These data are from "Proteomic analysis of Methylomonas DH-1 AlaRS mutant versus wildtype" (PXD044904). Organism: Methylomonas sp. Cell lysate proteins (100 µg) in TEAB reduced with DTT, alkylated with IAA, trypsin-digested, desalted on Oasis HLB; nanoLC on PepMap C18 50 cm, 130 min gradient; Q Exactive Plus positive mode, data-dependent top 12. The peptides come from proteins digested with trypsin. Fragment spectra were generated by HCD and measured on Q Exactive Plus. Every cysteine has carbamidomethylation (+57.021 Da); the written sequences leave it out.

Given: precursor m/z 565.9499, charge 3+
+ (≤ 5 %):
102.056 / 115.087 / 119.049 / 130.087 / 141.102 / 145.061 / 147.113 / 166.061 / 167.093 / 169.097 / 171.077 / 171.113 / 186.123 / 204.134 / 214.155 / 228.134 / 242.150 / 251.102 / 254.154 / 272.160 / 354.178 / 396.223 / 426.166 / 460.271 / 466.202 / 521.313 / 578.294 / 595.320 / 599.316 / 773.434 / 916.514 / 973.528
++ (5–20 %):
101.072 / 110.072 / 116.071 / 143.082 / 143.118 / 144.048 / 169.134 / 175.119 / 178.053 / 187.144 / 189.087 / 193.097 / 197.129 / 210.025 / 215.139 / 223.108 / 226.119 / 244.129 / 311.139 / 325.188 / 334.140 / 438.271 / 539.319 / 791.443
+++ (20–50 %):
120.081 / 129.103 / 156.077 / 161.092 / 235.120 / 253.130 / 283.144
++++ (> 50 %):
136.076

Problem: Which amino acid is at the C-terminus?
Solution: H, that is, histidine.

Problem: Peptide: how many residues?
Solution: Residue count: 14.

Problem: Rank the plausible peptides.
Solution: TSYFYDKPVQLTPH
Match probability: 99%
Runners-up: -

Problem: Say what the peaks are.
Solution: imm. Q (101.072), imm. H (110.072), imm. F (120.081), imm. Y (136.076), y1 (156.077), a2 (161.092), internal-PV-CO (169.134), b2-H2O (171.077), internal-LT-CO (187.144), b2 (189.087), internal-PV (197.129), internal-QL-CO (214.155), internal-LT (215.139), internal-SY-CO (223.108), internal-VQ (228.134), y2-H2O (235.120), internal-QL (242.150), internal-DK (244.129), internal-SY (251.102), y2 (253.130), internal-YF-CO (283.144), internal-YF (311.139), internal-PVQ (325.188), b3-H2O (334.140), y3 (354.178), y7 2+ (396.223), internal-FYD (426.166), internal-PVQL (438.271), y8 2+ (460.271), internal-PVQLT (539.319), y5-NH3 (578.294), y5 (595.320), y10 2+ (599.316), y7-H2O (773.434), y7 (791.443)

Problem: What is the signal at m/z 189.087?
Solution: The identity of the m/z 189.087 peak is b2: the first 2 residues (TS), charge 1+.

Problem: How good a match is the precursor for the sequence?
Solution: The m/z calculates to 565.9508, so the error is -1.5 ppm.

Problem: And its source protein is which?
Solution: IMP dehydrogenase (A1507_16050, A0A177N7F4, Methylomonas koyamae), residues 11 to 24; number of other genes with the same peptide: 1.

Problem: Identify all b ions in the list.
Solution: b2.